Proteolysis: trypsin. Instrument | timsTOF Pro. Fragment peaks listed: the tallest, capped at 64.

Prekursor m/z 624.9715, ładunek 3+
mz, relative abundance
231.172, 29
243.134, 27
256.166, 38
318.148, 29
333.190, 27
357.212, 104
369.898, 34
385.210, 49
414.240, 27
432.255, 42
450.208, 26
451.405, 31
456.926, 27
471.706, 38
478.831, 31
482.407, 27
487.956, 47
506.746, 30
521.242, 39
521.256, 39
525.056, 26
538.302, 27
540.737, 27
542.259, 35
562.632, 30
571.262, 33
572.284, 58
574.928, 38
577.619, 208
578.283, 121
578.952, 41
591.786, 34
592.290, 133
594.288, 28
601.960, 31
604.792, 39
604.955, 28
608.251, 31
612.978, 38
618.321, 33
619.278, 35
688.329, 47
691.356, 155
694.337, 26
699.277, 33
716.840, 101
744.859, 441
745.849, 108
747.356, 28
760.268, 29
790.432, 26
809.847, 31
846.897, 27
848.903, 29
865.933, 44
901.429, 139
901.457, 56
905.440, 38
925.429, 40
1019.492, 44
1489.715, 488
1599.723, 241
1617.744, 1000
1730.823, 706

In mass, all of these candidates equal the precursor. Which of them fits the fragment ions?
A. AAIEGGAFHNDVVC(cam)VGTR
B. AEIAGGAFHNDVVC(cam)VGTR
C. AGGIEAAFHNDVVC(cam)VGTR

It's A: AAIEGGAFHNDVVC(cam)VGTR. Number of matched b and y ions: 15 for A, 11 for B and 9 for C.

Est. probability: 99%
Marked peaks:
243.134	int(IE)
256.166	b3
333.190	y3
357.212	a4
385.210	b4
414.240	y4-H2O
432.255	y4
591.786	b12++
592.290	y5
691.356	y6
744.859	y14++
790.432	y7
865.933	y16++
901.429	y17++
905.440	y8
1019.492	y9
1599.723	y15-H2O
1617.744	y15
1730.823	y16